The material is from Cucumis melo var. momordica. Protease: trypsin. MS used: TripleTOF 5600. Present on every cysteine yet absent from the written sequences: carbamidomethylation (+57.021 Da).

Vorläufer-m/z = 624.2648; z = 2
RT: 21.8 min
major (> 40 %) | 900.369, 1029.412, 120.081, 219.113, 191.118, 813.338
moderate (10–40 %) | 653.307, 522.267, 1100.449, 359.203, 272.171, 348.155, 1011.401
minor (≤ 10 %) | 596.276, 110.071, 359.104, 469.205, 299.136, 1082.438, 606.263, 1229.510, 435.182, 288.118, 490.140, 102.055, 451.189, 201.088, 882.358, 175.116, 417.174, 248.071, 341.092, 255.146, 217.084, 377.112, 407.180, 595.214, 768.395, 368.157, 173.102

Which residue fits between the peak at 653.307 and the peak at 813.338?
The spacing comes out at 160.031. That corresponds to cysteine (C) with carbamidomethylation, residue mass 160.031.

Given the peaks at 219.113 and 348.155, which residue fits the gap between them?
A difference of 129.042 is observed; it matches glutamate (E), residue mass 129.043.

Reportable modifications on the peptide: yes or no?
Nope.

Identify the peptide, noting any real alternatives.
FAESCMYSPR
Chance of being right: 99%

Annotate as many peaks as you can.
| m/z | ion |
|---|---|
| 900.369 | y7 |
| 1029.412 | y8 |
| 120.081 | F immonium |
| 219.113 | b2 |
| 191.118 | a2 |
| 813.338 | y6 |
| 653.307 | y5 |
| 522.267 | y4 |
| 1100.449 | y9 |
| 359.203 | y3 |
| 272.171 | y2 |
| 348.155 | b3 |
| 1011.401 | y8-H2O |
| 359.104 | ESC-H2O internal |
| 1082.438 | y9-H2O |
| 288.118 | AES internal |
| 102.055 | E immonium |
| 201.088 | AE internal |
| 882.358 | y7-H2O |
| 175.116 | y1 |
| 417.174 | b4-H2O |
| 248.071 | SC internal |
| 255.146 | y2-NH3 |
| 217.084 | ES internal |
| 377.112 | ESC internal |
| 595.214 | b5 |

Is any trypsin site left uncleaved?
Missed sites: 0.